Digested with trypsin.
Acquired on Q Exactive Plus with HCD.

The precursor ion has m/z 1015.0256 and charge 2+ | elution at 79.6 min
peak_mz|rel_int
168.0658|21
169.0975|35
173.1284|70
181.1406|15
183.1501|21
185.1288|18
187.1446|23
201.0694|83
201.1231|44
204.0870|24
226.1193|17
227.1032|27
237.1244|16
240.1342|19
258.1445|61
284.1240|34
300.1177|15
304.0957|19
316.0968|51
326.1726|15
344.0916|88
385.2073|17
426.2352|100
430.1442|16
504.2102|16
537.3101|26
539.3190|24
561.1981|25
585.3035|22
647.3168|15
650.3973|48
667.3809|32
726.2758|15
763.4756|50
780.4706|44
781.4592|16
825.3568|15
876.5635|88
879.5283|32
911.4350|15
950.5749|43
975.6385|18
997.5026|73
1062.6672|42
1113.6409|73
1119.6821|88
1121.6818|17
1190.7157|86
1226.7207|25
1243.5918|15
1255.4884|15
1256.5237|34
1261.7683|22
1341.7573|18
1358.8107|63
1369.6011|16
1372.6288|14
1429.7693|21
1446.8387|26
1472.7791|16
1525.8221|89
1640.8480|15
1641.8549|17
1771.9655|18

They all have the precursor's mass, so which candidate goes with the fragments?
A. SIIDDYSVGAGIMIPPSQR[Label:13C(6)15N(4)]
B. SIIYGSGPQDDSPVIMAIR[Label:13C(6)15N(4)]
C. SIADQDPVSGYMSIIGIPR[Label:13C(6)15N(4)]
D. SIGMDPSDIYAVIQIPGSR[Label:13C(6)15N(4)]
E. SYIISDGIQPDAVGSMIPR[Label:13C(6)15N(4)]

The answer is D.

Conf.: firm
Fragment matches: 185.1288 y1 | 426.2352 y4 | 539.3190 y5 | 667.3809 y6 | 780.4706 y7 | 879.5283 y8 | 950.5749 y9 | 1113.6409 y10 | 1226.7207 y11 | 1341.7573 y12 | 1525.8221 y14 | 1640.8480 y15 | 201.1231 b2 | 258.1445 b3 | 504.2102 b5 | 240.1342 b3-H2O | 173.1284 a2 | 300.1177 int. DPS | 304.0957 int. GMD | 1641.8549 y15 13C